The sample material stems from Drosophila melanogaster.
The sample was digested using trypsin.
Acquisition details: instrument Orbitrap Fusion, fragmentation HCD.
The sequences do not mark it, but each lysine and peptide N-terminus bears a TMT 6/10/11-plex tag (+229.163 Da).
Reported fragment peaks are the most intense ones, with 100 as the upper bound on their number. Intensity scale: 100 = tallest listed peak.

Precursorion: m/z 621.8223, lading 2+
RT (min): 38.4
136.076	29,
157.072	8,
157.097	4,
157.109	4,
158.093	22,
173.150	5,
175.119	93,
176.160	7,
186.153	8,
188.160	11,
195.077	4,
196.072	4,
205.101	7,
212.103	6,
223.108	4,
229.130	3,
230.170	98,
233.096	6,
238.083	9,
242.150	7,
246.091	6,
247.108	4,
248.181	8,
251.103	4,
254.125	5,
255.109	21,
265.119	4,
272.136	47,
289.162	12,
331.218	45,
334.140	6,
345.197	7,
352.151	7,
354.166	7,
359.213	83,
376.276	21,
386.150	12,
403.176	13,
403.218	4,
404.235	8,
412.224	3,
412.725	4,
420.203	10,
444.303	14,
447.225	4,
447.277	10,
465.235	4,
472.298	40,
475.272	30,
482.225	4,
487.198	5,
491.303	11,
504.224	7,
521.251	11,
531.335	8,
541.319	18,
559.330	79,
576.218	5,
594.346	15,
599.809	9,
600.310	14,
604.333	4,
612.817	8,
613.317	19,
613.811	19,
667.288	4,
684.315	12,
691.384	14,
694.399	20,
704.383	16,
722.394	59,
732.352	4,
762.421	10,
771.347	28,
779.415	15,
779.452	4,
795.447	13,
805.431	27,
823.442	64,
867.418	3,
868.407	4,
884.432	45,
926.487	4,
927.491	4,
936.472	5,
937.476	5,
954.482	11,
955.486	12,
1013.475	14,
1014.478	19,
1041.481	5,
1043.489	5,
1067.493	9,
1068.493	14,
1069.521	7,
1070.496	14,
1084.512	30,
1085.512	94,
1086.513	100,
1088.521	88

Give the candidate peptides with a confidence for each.
ELSYTMNR - secure

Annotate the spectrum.
  136.08 imm Y
  157.11 y1-18
  158.09 y1-17
  175.12 y1
  205.10 int TM-28
  223.11 int SY-28
  230.17 whole tag
  233.10 int TM
  246.09 int MN
  247.11 int YT-18
  251.10 int SY
  265.12 int YT
  272.14 y2-17
  289.16 y2
  331.22 a1
  334.14 int SYT-18
  352.15 int SYT
  359.21 b1
  403.18 y3-17
  420.20 y3
  444.30 a2
  465.24 int LSYT
  472.30 b2
  504.22 y4-17
  521.25 y4
  531.34 a3
  541.32 b3-18
  559.33 b3
  612.82 precursor-18^2+
  667.29 y5-17
  684.32 y5
  694.40 a4
  704.38 b4-18
  722.39 b4
  771.35 y6
  795.45 a5
  805.43 b5-18
  823.44 b5
  884.43 y7
  926.49 a6
  927.49 a6 isotope
  936.47 b6-18
  937.48 b6-18 isotope
  954.48 b6
  955.49 b6 isotope

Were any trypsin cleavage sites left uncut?
Missed sites: 0.

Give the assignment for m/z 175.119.
For m/z 175.119, the assignment is y1: the last residue (R), charge 1+.